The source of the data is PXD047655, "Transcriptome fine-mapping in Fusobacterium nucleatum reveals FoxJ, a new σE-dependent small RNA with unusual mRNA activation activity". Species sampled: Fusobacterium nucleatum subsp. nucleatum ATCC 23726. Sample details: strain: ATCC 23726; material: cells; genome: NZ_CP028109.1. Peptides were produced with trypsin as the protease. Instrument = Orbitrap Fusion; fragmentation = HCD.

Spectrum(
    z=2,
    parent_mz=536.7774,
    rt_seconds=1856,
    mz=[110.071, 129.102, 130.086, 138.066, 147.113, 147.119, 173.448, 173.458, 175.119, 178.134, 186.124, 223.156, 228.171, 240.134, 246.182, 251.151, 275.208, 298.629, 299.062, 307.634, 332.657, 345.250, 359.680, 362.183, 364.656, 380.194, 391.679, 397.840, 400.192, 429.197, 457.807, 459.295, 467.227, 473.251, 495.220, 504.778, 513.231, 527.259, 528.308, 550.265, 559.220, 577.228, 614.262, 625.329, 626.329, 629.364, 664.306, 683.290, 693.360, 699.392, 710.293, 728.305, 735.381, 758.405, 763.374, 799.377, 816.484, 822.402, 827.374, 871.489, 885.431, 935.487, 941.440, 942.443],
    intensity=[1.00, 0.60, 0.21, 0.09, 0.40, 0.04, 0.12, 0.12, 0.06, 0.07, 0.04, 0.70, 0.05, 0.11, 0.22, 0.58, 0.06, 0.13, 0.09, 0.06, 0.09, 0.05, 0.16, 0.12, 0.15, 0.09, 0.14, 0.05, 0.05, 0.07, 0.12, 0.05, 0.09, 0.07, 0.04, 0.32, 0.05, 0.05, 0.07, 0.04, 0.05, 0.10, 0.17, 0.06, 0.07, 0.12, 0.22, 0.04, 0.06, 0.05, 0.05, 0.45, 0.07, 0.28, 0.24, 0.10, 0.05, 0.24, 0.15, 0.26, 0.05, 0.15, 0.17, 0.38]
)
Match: HLESM[Oxidation]NVVK
Est. probability: 0.99
Precursor mass error: +1.8 ppm
Matched intensity: 72%
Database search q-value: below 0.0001
Source protein: Leucine--tRNA ligase (leuS, D5REJ3)
Residues: 835-843
Protein's organism: Fusobacterium nucleatum
Observed mass: 1071.540 Da
Stretches of unproven order: none
Fragment ions: 110.07 -> immonium H; 129.10 -> y1-H2O+; 130.09 -> y1-NH3+; 147.11 -> y1+; 223.16 -> a2+; 228.17 -> y2-H2O+; 246.18 -> y2+; 251.15 -> b2+; 298.63 -> b5-H2O++; 307.63 -> b5++; 345.25 -> y3+; 362.18 -> b3-H2O+; 364.66 -> b6++; 380.19 -> b3+; 459.30 -> y4+; 467.23 -> b4+; 504.78 -> precursor-CH4SO++; 550.27 -> b5-CH4SO+; 614.26 -> b5+; 629.36 -> y6-CH4SO+; 664.31 -> b6-CH4SO+; 693.36 -> y6+; 710.29 -> b6-H2O+; 728.31 -> b6+; 758.41 -> y7-CH4SO+; 763.37 -> b7-CH4SO+; 799.38 -> a7+; 822.40 -> y7+; 827.37 -> b7+; 871.49 -> y8-CH4SO+; 935.49 -> y8+